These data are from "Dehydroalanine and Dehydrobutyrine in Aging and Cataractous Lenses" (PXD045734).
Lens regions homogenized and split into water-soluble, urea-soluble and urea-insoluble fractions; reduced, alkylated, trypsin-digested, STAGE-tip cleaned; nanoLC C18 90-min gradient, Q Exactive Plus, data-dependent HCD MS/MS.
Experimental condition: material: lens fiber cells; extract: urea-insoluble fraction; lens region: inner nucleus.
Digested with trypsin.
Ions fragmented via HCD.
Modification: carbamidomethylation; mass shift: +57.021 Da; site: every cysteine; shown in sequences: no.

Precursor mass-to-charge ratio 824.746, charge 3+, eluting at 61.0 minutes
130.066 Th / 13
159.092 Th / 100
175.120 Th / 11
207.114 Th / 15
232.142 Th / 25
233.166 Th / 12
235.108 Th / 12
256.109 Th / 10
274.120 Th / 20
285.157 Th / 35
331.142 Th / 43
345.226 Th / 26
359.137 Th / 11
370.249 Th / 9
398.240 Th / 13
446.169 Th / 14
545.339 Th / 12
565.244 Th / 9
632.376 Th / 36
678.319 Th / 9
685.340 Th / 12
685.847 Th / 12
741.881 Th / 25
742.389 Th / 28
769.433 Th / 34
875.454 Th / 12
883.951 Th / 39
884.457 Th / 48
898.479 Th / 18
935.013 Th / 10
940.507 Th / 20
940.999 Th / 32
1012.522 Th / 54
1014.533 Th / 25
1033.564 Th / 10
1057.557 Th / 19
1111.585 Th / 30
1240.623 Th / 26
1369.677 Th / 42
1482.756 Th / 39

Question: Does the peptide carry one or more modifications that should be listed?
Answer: No, none.

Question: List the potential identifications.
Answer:
#1 GDWSFLGNILEEVNEHSTVIGR: 99%

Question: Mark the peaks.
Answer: {"immonium W": 159.09, "y1": 175.12, "int SF-CO": 207.11, "y2": 232.14, "int SF": 235.11, "int WS-H2O": 256.11, "int WS": 274.12, "int LGN": 285.16, "a3": 331.14, "y3": 345.23, "b3": 359.14, "int LGNI": 398.24, "b4": 446.17, "y5": 545.34, "y6": 632.38, "y12²⁺": 685.34, "y12²⁺+i": 685.85, "y13²⁺": 741.88, "y7": 769.43, "y16-NH3²⁺": 875.45, "y16²⁺": 883.95, "y16²⁺+i": 884.46, "y8": 898.48, "y17²⁺": 940.51, "y9": 1012.52, "y19²⁺": 1057.56, "y10": 1111.59, "y11": 1240.62, "y12": 1369.68, "y13": 1482.76}

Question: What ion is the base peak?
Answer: The ion observed at m/z 159.092 is immonium W. It represents the immonium ion of tryptophan.